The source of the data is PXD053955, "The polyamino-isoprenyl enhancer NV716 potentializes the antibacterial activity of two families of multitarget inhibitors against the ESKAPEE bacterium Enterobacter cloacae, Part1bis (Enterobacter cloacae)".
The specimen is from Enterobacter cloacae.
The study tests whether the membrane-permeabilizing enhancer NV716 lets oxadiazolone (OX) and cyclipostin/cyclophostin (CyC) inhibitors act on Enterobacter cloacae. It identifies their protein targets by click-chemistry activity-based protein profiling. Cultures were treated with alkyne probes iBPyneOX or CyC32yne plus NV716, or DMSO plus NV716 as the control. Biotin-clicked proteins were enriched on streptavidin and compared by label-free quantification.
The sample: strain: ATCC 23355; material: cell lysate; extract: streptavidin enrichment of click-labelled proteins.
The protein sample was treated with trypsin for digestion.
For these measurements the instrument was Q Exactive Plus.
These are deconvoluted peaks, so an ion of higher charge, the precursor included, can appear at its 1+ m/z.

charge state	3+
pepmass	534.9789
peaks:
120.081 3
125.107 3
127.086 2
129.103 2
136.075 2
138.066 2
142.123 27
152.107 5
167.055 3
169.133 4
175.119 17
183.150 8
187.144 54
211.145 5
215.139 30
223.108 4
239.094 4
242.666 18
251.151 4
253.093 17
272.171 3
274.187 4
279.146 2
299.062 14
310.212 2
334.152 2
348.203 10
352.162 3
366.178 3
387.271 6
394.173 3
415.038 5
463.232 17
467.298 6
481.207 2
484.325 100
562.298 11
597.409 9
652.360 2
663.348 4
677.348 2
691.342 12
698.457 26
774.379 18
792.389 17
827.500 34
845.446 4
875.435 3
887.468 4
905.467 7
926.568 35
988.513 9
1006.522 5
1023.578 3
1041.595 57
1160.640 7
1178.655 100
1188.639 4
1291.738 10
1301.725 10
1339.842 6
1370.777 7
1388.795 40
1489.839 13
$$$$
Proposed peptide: ITPLHDVETLPLVR - secure
Formula: C73H123N19O21
Calculated mass: 1601.9141 Da
Mass error: +0.5 ppm
Matched intensity: 81%
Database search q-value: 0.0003
Neutral mass: 1601.915 Da
Residues the ladder does not order: none
Assignments:
y1 175.12
int(PL-28) 183.15
a2 187.14
int(PL) 211.15
b2 215.14
y4^2 242.67
int(LH) 251.15
int(HD) 253.09
y2 274.19
int(PLV) 310.21
int(PLH) 348.20
int(HDV) 352.16
int(LHD) 366.18
y3 387.27
int(PLHD) 463.23
y4-17 467.30
int(HDVE) 481.21
y4 484.33
int(PLHDV) 562.30
y5 597.41
int(PLHDVE) 691.34
y6 698.46
y7 827.50
b8-18 887.47
b8 905.47
y8 926.57
b9-18 988.51
b9 1006.52
y9-18 1023.58
y9 1041.60
y10-18 1160.64
y10 1178.66
y11 1291.74
y12-18 1370.78
y12 1388.80
y13 1489.84